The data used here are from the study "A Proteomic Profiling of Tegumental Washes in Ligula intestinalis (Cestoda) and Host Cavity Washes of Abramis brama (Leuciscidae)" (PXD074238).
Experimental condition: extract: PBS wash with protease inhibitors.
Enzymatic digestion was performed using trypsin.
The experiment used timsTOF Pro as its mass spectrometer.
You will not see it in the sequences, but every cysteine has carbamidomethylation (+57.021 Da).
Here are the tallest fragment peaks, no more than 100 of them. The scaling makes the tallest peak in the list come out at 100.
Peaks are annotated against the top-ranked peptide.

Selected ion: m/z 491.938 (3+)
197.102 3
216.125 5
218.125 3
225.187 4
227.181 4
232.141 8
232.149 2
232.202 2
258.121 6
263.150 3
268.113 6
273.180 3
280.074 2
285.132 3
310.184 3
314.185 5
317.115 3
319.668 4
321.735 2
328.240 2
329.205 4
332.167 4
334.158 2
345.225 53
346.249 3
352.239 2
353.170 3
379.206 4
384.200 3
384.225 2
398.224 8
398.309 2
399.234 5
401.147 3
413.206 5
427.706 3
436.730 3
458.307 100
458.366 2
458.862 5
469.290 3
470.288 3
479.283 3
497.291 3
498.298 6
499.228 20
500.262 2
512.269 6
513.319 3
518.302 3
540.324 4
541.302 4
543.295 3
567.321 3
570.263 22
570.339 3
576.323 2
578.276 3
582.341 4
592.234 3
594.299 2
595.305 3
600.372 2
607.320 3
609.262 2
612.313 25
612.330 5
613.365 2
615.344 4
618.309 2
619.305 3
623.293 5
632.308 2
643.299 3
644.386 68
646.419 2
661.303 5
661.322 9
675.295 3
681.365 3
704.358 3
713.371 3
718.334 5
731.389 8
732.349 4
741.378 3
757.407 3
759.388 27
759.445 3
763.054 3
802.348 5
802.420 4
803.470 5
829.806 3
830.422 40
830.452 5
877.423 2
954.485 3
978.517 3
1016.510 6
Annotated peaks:
y2	232.141
y5-17^2	314.185
y3	345.225
b3	398.224
y4	458.307
a4	469.290
b4-18	479.283
b4	497.291
int FHVD	499.228
b5-18	594.299
y10^2	607.320
b5	612.313
y5	644.386
a6	731.389
b6-18	741.378
b6	759.388
a7	802.420
b7	830.422
b8	1016.510
Sequence: LFHVDFAWILGR 0.99
Mods: none | Calculated monoisotopic mass: 1472.7929 Da | Explained intensity: 57% | Backbone bonds with an ion: 9 of 11 | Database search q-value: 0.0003 | Precursor neutral mass: 1472.792 Da